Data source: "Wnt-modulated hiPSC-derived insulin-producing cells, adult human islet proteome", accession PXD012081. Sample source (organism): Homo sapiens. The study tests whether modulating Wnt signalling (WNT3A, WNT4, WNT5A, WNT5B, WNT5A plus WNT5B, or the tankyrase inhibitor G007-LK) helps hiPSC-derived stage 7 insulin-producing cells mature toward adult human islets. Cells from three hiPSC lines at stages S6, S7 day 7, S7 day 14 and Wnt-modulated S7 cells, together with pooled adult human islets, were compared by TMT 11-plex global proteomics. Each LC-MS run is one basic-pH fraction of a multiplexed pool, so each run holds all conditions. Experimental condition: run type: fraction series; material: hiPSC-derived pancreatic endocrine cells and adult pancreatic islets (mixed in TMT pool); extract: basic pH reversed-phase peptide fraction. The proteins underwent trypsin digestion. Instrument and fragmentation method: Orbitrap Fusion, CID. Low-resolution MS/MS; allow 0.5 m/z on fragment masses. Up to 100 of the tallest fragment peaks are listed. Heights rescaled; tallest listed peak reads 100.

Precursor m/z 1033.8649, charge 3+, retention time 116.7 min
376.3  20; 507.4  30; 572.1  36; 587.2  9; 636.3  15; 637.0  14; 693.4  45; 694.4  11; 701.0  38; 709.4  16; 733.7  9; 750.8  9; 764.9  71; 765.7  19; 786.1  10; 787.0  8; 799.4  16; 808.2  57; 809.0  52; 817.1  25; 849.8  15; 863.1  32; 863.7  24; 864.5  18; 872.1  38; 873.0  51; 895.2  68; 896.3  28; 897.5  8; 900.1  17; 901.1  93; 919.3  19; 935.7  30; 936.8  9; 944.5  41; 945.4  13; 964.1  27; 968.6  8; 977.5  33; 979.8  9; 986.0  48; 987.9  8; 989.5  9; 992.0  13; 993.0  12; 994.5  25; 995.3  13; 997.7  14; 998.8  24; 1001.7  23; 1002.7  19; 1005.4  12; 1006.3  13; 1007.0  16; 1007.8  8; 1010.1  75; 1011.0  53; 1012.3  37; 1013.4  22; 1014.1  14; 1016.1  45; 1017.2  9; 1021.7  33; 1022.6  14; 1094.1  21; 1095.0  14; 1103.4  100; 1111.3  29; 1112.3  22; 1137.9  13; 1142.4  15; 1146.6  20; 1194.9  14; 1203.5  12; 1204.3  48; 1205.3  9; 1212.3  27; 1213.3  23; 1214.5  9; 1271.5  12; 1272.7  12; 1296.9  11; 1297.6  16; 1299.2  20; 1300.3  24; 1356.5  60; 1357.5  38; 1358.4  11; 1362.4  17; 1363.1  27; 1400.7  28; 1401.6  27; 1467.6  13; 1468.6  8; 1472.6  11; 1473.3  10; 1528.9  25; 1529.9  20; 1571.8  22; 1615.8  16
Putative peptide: [TMT6plex]-K[TMT6plex]IAELEEEQSQGSTTN[Deamidated]SDWMK[TMT6plex], probability 0.95
Formula: C124[13C]12H218N29[15N]3O47S
Intensity explained: 52%
Bonds covered: 16 of 20
Taxon: Homo sapiens
Order not fixed by the main ion series: I2-E6
Peaks accounted for: y3 +WMK[TMT6plex] (693.4), y4 +D (808.2), y5 +S (895.2), y6 +N[Deamidated] (1010.1), y7 +T (1111.3), y8 +T (1212.3), y10 +GS (1356.5), y12^2 +SQ (786.1), b1 +[TMT6plex]-K[TMT6plex] (587.2), b6 (1142.4), b6^2 (572.1), b7 +E (1271.5), b7^2 (636.3), b8 +E (1400.7), b8^2 (701.0), b9^2 +Q (764.9), b10 +S (1615.8), b11^2 +Q (872.1), b12^2 +G (901.1), b13^2 +S (944.5), b16^2 +TTN[Deamidated] (1103.4), b17^2 +S (1146.6), b18^2 +D (1204.3), b19^2 +W (1296.9), b20^2 +M (1362.4), b10-H2O^2 (799.4), b14-H2O^2 (986.0), b5^2 or y2 (507.4), y3+i (694.4), y5+i (896.3), y6+i (1011.0), y7+i (1112.3), y8+i (1213.3), b7+i (1272.7), y10+i (1357.5), b8+i (1401.6)